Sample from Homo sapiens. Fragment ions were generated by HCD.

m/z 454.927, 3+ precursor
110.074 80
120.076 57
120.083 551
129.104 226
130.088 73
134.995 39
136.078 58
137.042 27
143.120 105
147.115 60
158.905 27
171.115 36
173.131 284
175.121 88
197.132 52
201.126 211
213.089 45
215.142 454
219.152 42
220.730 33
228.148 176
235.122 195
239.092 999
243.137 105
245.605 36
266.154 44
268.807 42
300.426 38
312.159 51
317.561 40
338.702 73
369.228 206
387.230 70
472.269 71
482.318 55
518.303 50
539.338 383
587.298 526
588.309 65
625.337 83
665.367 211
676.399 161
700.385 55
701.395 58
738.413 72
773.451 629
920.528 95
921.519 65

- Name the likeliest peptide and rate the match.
  LETVFPHGLPPR
Assignment confidence: confident

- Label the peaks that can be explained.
  110.074 is immonium H; 120.083 is immonium F; 143.120 is internal GL-CO; 171.115 is internal GL; 173.131 is internal TV-CO; 175.121 is y1+; 201.126 is internal TV; 215.142 is a2+; 235.122 is internal PH; 243.137 is b2+; 338.702 is y6++; 369.228 is y3+; 387.230 is y7++; 482.318 is y4+; 539.338 is y5+; 676.399 is y6+; 773.451 is y7+; 920.528 is y8+

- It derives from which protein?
  Small ribosomal subunit protein mS29 (DAP3, P51398), residues 75 to 86.

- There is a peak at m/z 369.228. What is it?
  What appears at m/z 369.228 is y3+, namely the last 3 residues (PPR), charge 1+.

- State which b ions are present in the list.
  b2.